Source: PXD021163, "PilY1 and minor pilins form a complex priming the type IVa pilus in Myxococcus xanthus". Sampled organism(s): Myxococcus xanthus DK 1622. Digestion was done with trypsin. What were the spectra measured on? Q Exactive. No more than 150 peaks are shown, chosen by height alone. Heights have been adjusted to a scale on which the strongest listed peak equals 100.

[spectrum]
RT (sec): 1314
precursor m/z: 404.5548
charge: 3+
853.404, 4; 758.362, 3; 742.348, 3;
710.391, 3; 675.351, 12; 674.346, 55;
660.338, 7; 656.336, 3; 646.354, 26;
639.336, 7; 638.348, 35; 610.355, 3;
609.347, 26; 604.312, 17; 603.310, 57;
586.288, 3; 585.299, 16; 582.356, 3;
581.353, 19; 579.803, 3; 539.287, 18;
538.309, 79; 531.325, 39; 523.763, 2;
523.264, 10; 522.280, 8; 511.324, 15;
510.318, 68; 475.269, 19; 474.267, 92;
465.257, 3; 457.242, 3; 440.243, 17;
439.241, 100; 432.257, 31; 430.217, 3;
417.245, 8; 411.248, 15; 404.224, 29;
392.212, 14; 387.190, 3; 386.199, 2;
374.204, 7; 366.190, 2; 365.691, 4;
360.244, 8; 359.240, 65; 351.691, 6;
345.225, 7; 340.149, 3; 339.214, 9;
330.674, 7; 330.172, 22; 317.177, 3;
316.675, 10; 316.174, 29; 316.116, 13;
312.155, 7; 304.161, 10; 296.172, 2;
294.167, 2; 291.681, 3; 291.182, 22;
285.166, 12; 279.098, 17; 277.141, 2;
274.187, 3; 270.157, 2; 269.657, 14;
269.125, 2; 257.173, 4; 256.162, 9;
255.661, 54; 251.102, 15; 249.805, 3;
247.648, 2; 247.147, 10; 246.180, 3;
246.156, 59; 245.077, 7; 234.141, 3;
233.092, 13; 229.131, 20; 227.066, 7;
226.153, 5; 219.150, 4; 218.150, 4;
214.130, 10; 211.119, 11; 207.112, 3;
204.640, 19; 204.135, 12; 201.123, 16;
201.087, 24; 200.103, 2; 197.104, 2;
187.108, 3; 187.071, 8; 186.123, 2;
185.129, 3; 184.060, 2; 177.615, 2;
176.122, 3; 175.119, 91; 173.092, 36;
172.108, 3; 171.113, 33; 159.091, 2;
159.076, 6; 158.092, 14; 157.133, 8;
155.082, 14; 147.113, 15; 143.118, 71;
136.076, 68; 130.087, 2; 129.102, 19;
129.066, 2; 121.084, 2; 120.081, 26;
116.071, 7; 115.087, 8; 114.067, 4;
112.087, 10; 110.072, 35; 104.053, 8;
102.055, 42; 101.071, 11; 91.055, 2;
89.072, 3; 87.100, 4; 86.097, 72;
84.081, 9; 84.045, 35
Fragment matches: immonium E-H2O at 84.045, immonium L/I at 86.097, immonium L/I+i at 87.100, immonium E at 102.055, immonium R-NH3 at 112.087, internal-VA-CO at 143.118, internal-PG at 155.082, internal-IA-CO at 157.133, y1-NH3 at 158.092, internal-VA at 171.113, internal-AE-CO at 173.092, y1 at 175.119, y1+i at 176.122, internal-IA at 185.129, b2-NH3 at 197.104, internal-AE at 201.087, b5-H2O²⁺ at 211.119, b2 at 214.130, internal-ED-H2O at 227.066, y2-NH3 at 229.131, internal-ED at 245.077, y2 at 246.156, a3 at 257.173, b6²⁺ at 269.657, b6²⁺+i at 270.157, b3 at 285.166, b7-H2O²⁺ at 296.172, internal-AED at 316.116, y3 at 359.240, y3+i at 360.244, a5 at 411.248, b5 at 439.241, b5+i at 440.243, y4-NH3 at 457.242, y4 at 474.267, y4+i at 475.269, b6 at 538.309, a7 at 581.353, a7+i at 582.356, y5-H2O at 585.299, y5-NH3 at 586.288, y5 at 603.310, y5+i at 604.312, b7 at 609.347, b7+i at 610.355, y6-H2O at 656.336, y6 at 674.346, y6+i at 675.351
Peptide candidates: {"GRAPGVAEDIAR": "99%"}
Chemical formula: C50H86N18O17; Theoretical neutral mass: 1210.6418 Da; Bonds covered: 9 of 11; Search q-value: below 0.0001; From protein: Glutathione S-transferase domain protein (MXAN_0874, Q1DDY8); Protein's organism: Myxococcus xanthus; Residues the ladder does not order: G1-R2, P4-G5